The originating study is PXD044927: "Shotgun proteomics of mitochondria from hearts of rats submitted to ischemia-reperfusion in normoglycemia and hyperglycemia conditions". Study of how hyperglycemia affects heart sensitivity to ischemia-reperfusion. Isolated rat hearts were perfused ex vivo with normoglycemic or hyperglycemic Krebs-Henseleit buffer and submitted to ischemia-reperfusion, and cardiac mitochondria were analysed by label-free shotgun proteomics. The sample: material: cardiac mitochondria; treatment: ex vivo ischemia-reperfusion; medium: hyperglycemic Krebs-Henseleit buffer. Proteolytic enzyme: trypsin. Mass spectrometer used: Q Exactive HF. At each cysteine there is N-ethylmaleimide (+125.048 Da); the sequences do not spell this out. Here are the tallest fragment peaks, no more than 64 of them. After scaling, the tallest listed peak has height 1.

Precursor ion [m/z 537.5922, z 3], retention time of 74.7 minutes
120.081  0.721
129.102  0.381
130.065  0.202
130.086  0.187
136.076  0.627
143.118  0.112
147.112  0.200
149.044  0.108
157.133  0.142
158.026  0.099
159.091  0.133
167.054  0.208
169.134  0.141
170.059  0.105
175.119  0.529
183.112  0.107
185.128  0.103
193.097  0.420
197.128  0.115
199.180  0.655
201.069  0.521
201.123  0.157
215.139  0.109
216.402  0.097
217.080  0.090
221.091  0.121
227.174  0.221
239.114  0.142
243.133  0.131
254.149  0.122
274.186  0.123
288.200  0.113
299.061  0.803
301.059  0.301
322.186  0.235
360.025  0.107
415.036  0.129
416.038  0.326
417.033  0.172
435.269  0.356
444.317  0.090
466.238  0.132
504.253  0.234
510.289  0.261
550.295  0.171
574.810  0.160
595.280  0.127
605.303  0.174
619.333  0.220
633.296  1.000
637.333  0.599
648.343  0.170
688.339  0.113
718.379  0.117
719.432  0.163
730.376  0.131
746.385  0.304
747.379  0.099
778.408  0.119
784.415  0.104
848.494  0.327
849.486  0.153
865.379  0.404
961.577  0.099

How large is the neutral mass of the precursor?
First m/z − 1.00728, then × 3: 1609.755 Da.

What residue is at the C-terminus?
Arginine, written R.

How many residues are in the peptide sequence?
A total of 12 residues.

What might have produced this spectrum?
  ARFEELCSDLFR (0.99)

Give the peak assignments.
Imm-F 120.081
y1 175.119
y2 322.186
y3 435.269
b4 504.253
y4 550.295
a5 605.303
b5 633.296
y5 637.333
b6 746.385
y6 865.379

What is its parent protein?
Heat shock 70 kDa protein 1B (Hspa1b, P0DMW1), residues 300 to 311.